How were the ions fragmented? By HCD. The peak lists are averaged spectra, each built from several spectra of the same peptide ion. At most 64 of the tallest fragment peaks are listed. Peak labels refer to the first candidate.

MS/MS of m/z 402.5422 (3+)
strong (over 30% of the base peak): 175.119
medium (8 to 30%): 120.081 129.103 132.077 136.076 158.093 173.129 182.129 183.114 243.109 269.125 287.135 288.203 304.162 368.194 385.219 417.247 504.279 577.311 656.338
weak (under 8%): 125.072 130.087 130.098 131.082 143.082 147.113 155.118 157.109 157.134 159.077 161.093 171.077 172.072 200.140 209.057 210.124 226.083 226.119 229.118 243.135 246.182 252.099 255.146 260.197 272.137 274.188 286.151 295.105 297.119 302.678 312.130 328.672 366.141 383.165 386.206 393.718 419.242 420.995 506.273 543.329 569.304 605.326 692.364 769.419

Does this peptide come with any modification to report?
Nope.

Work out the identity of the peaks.
SA-CO internal at 131.082, y1-H2O at 157.109, y1-NH3 at 158.093, SA internal at 159.077, y1 at 175.119, b2-NH3 at 226.083, b2 at 243.109, IE internal at 243.135, y2-H2O at 286.151, y2-NH3 at 287.135, y2 at 304.162, b3-H2O at 312.130, b4-H2O at 383.165, y3 at 417.247, y4 at 504.279, y5 at 605.326, y6 at 692.364

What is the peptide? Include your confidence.
NQSALSTSIER
P(correct): 0.99

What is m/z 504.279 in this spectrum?
Ion y4 is the peak at m/z 504.279: the last 4 residues (SIER), charge 1+.

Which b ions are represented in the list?
b2.

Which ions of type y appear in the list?
y1, y2, y3, y4, y5 and y6.